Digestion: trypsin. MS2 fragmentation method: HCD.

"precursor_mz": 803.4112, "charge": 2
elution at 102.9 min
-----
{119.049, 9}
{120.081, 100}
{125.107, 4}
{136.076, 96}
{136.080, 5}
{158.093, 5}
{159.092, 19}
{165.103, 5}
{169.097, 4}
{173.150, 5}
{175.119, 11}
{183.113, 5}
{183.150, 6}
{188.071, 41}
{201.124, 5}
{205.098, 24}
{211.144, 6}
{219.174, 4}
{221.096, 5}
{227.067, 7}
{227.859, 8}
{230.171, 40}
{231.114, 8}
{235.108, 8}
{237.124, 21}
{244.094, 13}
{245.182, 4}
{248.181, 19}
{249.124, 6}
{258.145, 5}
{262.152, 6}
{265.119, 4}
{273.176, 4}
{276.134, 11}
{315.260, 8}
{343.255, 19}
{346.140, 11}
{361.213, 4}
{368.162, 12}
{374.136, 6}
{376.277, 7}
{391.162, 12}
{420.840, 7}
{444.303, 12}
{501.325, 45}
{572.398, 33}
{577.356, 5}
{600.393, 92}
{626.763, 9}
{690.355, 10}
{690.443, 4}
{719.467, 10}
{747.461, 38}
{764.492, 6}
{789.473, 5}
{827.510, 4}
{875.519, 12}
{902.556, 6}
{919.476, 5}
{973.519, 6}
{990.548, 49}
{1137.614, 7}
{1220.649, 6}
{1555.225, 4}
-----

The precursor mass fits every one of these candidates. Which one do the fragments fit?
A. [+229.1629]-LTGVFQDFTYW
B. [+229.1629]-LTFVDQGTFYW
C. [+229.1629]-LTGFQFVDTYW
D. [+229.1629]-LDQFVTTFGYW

A = [+229.1629]-LTGVFQDFTYW.

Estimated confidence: 99%
Peak assignments:
- y1, 205.098
- y2, 368.162
- b1, 343.255
- b2, 444.303
- b3, 501.325
- b4, 600.393
- b5, 747.461
- b6, 875.519
- b7, 990.548
- b8, 1137.614
- b7-NH3, 973.519
- b9-H2O, 1220.649
- a1, 315.260
- a4, 572.398
- a5, 719.467
- FT-H2O internal, 231.114
- TY-CO internal, 237.124
- QD internal, 244.094
- FT internal, 249.124
- TGV internal, 258.145
- TY internal, 265.119
- FQ internal, 276.134
- FQD internal, 391.162
- F immonium, 120.081
- Y immonium, 136.076
- W immonium, 159.092
- cleaved tag, 230.171